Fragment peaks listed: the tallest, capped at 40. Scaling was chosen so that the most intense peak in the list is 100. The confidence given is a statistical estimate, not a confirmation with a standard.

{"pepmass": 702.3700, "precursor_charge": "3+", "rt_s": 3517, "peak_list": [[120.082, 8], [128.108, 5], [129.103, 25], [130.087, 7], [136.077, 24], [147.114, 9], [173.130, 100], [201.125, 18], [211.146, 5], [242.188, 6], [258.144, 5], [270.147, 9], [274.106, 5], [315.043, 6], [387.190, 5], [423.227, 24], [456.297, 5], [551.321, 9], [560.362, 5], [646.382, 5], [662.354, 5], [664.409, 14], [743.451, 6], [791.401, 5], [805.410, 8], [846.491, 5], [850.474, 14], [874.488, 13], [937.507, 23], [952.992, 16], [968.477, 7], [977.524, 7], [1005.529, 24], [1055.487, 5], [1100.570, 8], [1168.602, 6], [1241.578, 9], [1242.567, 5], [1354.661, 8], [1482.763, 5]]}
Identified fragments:
  173.130 a2
  129.103 y1-H2O
  1005.529 b9
  423.227 y3
  136.077 Y immonium
  937.507 y8
  201.125 b2
  952.992 y16++
  850.474 y7
  664.409 y5
  874.488 b8
  551.321 y4
  270.147 b3-H2O
  147.114 y1
  1100.570 y9
  120.082 F immonium
  130.087 y1-NH3
  242.188 internal LK
  743.451 b7
  1168.602 b10
  456.297 internal SVLR
  274.106 internal SGE
  846.491 a8
  387.190 internal SGEL
  258.144 y2-H2O
What it could be:
1. SLSVLRSMMYSGELKFEK	very high, 99%
Modified residues: none | Molecular formula: C93H153N23O28S2 | Explained intensity: 81% | Protein match: Inosine-5'-monophosphate dehydrogenase 1 (IMPDH1, P20839) | Residues: 475-492 | Taxon: Homo sapiens | Neutral mass: 2104.088 Da

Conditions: Material from Homo sapiens was analysed. The peptides result from digestion with trypsin. Fragmentation | HCD.